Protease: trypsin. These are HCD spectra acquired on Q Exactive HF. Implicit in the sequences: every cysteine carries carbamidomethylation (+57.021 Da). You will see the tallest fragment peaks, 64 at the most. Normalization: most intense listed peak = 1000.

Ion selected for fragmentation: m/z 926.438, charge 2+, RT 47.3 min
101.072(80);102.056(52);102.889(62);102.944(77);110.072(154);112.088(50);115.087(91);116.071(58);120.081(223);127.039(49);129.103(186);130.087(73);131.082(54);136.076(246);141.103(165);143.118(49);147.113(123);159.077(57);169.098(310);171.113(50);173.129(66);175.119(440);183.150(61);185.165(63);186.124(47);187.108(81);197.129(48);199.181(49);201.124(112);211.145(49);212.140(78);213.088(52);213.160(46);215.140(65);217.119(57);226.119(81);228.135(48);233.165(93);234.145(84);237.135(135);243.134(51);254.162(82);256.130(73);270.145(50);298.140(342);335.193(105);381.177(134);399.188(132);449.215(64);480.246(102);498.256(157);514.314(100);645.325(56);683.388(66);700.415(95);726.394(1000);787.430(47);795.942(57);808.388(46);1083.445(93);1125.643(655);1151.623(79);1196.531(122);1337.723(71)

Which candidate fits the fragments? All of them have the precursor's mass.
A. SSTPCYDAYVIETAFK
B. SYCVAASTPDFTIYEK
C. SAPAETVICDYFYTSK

Option C: SAPAETVICDYFYTSK. The b and y ions that match come to 1 for A, 1 for B and 10 for C.

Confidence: 99%
Explained peaks: imm(E) 102.056, imm(F) 120.081, y1-H2O 129.103, y1-NH3 130.087, a2 131.082, imm(Y) 136.076, y1 147.113, b2 159.077, y2-NH3 217.119, a3 228.135, y2 234.145, b3 256.130, internal PAE 298.140, y3 335.193, internal PAET 399.188, y4-H2O 480.246, y4 498.256, y5 645.325, y6 808.388, y8 1083.445, y9 1196.531